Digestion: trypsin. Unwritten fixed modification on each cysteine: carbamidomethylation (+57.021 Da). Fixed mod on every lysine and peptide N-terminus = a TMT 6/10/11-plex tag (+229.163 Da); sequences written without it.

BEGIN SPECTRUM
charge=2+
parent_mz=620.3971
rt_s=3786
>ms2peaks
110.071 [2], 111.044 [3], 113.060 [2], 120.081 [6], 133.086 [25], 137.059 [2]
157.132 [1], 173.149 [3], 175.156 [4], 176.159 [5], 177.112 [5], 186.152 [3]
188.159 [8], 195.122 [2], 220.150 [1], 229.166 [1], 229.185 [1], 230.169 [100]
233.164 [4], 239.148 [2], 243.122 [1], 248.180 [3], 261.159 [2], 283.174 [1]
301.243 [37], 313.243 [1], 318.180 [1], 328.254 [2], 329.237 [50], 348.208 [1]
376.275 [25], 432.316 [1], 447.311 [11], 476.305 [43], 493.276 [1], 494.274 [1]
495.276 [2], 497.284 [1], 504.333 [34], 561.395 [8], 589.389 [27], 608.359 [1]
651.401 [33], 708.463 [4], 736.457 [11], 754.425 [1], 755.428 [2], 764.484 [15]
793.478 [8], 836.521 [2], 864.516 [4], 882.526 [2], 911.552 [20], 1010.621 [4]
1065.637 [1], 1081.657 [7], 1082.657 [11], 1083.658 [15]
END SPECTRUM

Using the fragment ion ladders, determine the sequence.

Since the precursor at m/z 620.3971 has charge 2+, its neutral mass is 1238.780 Da.

With water plus a proton (19.018) as the starting point, the y ladder from the C-terminus reads:
y1 376.275: +357.257 = K(+229.16)
y2 447.311: +71.036 = A
y3 504.333: +57.022 = G
y4 651.401: +147.068 = F
y5 764.484: +113.083 = L/I
y6 911.552: +147.068 = F
Whole peptide (MH+) minus the last y ion: 328.23 = V with the terminal +229.16

Stepping through the b ions from the N-terminus, beginning from a proton (1.007):
b1 329.237: +328.230 = V with the terminal +229.16
b2 476.305: +147.068 = F
b3 589.389: +113.084 = L/I
b4 736.457: +147.068 = F
b5 793.478: +57.021 = G
b6 864.516: +71.038 = A
(MH+ - H2O) less the final b ion: 357.26 = K(+229.16)

Assigned peptide VFLFGAK, theoretical mass 1238.779 Da. Telling L from I takes more than these masses.

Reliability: almost certain, 99%
Assignments: y1 +K (376.275), y2 +A (447.311), y3 +G (504.333), y4 +F (651.401), y5 +L (764.484), y6 +F (911.552), b1 +V (329.237), b2 +F (476.305), b3 +L (589.389), b4 +F (736.457), b5 +G (793.478), b6 +A (864.516), a1 (301.243), a3 (561.395), a4 (708.463), a6 (836.521), int. FL-CO (233.164), int. FL (261.159), int. LFG (318.180), immonium F (120.081), whole tag (230.169)